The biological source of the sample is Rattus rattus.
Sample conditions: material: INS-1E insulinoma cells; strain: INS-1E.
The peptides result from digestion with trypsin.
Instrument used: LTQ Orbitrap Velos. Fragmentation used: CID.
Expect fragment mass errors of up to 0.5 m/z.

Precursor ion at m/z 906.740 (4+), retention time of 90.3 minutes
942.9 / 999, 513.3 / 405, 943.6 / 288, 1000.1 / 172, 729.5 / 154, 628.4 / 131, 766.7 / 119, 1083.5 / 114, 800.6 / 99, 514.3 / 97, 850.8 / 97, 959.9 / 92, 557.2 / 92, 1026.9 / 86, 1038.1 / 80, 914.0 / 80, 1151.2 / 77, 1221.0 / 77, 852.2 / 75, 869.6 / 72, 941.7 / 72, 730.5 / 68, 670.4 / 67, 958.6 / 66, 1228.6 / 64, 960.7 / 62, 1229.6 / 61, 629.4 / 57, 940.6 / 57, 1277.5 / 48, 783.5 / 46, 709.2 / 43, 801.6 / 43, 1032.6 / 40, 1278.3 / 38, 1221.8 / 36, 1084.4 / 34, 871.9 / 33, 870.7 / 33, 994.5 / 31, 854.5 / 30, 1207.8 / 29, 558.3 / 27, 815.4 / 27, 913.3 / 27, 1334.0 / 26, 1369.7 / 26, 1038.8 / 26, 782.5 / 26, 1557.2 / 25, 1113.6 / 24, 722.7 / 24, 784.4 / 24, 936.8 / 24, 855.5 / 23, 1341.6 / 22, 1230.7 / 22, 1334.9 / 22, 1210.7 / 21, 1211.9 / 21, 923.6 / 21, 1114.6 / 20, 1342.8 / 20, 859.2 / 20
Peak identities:
513.3,y4
628.4,y5
729.5,y6
800.6,y7
766.7,b11++
850.8,b13++
942.9,b15++
1026.9,b17++
1334.0,b22++
782.5,y7-H2O
783.5,y7-NH3
869.6,y8-H2O
940.6,y9-H2O
1083.5,b18++ or y30+++
514.3,y4 isotope
629.4,y5 isotope
784.4,y7-NH3 isotope
801.6,y7 isotope
870.7,y8-H2O isotope
Match: [+304.2054]-ATEQLQTALRDPAALPALC[+57.0215]DLLASATDPQIR
Estimated probability: 0.99
Modified residues: an iTRAQ 8-plex tag on the N-terminus and carbamidomethylation on C19
Elemental formula: C149[13C]7H263N44[15N]O51S
Calculated monoisotopic mass: 3622.9295 Da
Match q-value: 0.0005
Protein match: Importin 4 (Predicted), isoform CRA_b (Ipo4, A6KH24)